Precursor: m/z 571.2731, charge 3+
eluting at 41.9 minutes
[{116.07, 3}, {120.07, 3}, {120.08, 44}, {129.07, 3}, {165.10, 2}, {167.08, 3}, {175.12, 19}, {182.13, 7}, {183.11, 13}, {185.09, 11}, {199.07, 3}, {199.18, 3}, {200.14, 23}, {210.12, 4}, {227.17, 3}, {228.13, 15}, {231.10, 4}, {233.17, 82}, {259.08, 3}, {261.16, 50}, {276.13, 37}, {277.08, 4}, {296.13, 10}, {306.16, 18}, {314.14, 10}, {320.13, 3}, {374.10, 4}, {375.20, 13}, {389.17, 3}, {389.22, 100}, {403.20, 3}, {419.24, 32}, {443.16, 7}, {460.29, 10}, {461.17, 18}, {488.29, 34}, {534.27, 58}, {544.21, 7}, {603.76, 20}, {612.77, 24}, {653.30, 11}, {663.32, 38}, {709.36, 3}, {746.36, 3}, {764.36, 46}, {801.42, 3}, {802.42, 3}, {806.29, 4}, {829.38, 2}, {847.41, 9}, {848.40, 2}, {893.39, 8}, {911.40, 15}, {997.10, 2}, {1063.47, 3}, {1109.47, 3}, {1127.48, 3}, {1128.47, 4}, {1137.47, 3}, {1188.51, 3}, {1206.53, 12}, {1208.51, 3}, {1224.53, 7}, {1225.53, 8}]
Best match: IFQVPSEM(+15.99)TEDIMR, high, 99%
Theoretical neutral mass: 1710.7957 Da
Precursor error: +1.0 ppm
Intensity explained: 88%
Bonds covered: 11 of 13
Protein: Spermatogenesis-associated protein 19, mitochondrial (SPATA19, Q7Z5L4)
Protein positions: 124-137
Taxon: Homo sapiens
Observed mass: 1710.797 Da
Stretches of unproven order: I1-F2, S6-E7
Fragment assignments:
immonium F	120.08
int(PS-H2O)	167.08
y1	175.12
int(PS)	185.09
int(QV-CO)	200.14
y3²⁺	210.12
int(QV)	228.13
int(TE)	231.10
a2	233.17
int(EM(+15.99)-H2O)	259.08
b2	261.16
int(FQ)	276.13
int(EM(+15.99))	277.08
int(PSE-H2O)	296.13
y2	306.16
int(PSE)	314.14
int(FQV)	375.20
b3	389.22
y3	419.24
a4	460.29
int(PSEM(+15.99))	461.17
b4	488.29
y4	534.27
y10-H2O²⁺	603.76
y10²⁺	612.77
y11-H2O²⁺	653.30
y5	663.32
y6-H2O	746.36
y6	764.36
b7	801.42
y7-H2O	893.39
y7	911.40
y9-CH4SO	1063.47
y9-H2O	1109.47
y9	1127.48
y9 iso1	1128.47
y10	1224.53
y10 iso1	1225.53

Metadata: Species: Homo sapiens. Protein digestion was performed with trypsin. Fragmentation used: HCD.